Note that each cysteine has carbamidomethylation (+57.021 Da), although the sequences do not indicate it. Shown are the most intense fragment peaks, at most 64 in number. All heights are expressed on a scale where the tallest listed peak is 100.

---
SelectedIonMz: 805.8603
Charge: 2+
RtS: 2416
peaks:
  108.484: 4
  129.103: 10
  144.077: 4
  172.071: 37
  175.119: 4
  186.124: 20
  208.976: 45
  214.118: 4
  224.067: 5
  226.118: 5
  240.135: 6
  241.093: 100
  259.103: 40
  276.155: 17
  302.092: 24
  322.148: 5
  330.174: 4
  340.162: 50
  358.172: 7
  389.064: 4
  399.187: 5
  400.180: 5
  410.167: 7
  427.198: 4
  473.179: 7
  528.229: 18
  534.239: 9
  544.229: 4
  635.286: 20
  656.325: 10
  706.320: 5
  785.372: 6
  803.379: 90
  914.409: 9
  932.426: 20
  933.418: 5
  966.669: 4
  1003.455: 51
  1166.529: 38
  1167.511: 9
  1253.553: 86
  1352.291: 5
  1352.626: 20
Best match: NGSVSYAEPATEEKE (prob. 99%)
Chemical formula: C67H103N17O29 | Bond coverage: 11 of 14 | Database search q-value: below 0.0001 | Protein: ABC-2 type transporter transmembrane domain-containing protein (BSQ49_10225, A0A3Q8CML1) | Species: Liquorilactobacillus hordei | Precursor neutral mass: 1609.706 Da | Residues the ladder does not order: N1-G2, K14-E15
Matched peaks:
144.08,a2
172.07,b2
241.09,b3-18
259.10,b3
276.16,y2
330.17,a4
340.16,b4-18
358.17,b4
399.19,internal EPAT
427.20,b5-18
528.23,internal PATEE
534.24,y4
635.29,y5
656.33,internal PATEEK
706.32,y6
785.37,y7-18
803.38,y7
914.41,y8-18
932.43,y8
1003.46,y9
1166.53,y10
1253.55,y11
1352.63,y12

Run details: Sample conditions: organism: Liquorilactobacillus hordei; strain: TMW 1.1822; material: whole culture cells; treatment: none (single culture); time: 10 hour; medium: water kefir medium. Peptides were produced with trypsin as the protease. Fragment spectra were generated by HCD and measured on Q Exactive HF.